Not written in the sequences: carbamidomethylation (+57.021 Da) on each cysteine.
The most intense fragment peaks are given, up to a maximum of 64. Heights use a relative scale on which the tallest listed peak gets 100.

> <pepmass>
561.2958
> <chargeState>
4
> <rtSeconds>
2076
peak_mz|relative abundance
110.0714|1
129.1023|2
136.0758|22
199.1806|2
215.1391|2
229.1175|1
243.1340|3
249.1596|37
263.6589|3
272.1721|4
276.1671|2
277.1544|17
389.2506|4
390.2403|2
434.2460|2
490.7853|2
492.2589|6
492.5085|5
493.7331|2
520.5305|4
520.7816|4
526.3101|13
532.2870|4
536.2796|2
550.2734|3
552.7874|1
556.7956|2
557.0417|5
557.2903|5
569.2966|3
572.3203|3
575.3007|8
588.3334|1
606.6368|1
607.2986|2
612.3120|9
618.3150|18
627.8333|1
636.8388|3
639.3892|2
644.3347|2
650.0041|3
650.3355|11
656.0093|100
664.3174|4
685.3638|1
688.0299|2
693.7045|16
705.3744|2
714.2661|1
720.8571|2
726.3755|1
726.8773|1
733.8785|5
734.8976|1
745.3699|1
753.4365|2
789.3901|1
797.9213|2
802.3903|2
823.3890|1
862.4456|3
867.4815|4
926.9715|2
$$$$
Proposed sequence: YLLEEKGHEYINNIHLTR (confidence 0.99)
Mods: none; Monoisotopic mass: 2241.1542 Da; Precursor error: -0.1 ppm; Bond coverage: 16 of 17; Observed mass: 2241.154 Da; Residues the ladder does not order: T17-R18
Fragment matches: imm H 110.0714, imm Y 136.0758, int LT 215.1391, int LE 243.1340, a(2) 249.1596, y(4)(2+) 263.6589, y(2) 276.1671, b(2) 277.1544, y(3) 389.2506, b(3) 390.2403, y(7)(2+) 434.2460, y(8)(2+) 490.7853, y(16)(4+) 492.2589, y(16)(4+) iso1 492.5085, y(17)(4+) 520.5305, y(17)(4+) iso1 520.7816, y(4) 526.3101, y(13)(3+) 532.2870, b(9)(2+) 550.2734, precursor-H2O(4+) 556.7956, precursor-NH3(4+) 557.0417, precursor-NH3(4+) iso1 557.2903, y(9)(2+) 572.3203, y(14)(3+) 575.3007, y(15)(3+) 618.3150, y(10)-H2O(2+) 627.8333, y(10)(2+) 636.8388, y(5) 639.3892, y(16)(3+) 656.0093, y(17)(3+) 693.7045, y(11)(2+) 705.3744, y(12)(2+) 733.8785, b(12)(2+) 745.3699, y(6) 753.4365, y(13)(2+) 797.9213, b(13)(2+) 802.3903, y(14)(2+) 862.4456, y(7) 867.4815, y(15)(2+) 926.9715

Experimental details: The peptide ions were fragmented by HCD. No biological sample was used; the peptides were synthesised.